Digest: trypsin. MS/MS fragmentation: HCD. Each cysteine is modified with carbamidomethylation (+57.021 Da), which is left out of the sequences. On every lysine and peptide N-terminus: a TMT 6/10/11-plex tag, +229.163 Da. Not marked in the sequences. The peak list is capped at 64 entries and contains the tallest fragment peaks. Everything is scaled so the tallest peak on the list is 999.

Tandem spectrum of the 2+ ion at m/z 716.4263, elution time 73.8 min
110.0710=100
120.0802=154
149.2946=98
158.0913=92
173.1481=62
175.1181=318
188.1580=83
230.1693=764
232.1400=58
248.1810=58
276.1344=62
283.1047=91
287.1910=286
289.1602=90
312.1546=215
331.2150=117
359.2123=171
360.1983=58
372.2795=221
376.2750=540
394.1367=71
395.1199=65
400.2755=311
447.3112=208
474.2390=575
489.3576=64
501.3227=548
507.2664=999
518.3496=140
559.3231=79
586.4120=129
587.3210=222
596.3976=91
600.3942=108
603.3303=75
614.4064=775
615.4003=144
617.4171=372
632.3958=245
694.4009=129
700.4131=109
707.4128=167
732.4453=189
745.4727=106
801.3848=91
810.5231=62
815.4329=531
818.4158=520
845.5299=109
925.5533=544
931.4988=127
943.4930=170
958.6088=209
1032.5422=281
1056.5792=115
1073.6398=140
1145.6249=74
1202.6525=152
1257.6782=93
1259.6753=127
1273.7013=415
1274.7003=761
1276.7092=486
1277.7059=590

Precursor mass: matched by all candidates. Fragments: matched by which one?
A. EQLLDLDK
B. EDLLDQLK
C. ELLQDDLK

The answer is B, EDLLDQLK. Series b and y, matched ions: 4 for A, 14 for B and 6 for C.

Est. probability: 99%
What each peak is: 376.2750 (y1), 489.3576 (y2), 617.4171 (y3), 732.4453 (y4), 845.5299 (y5), 958.6088 (y6), 1073.6398 (y7), 359.2123 (b1), 474.2390 (b2), 587.3210 (b3), 700.4131 (b4), 815.4329 (b5), 943.4930 (b6), 1056.5792 (b7), 600.3942 (y3-17), 331.2150 (a1), 559.3231 (a3), 230.1693 (tag ion)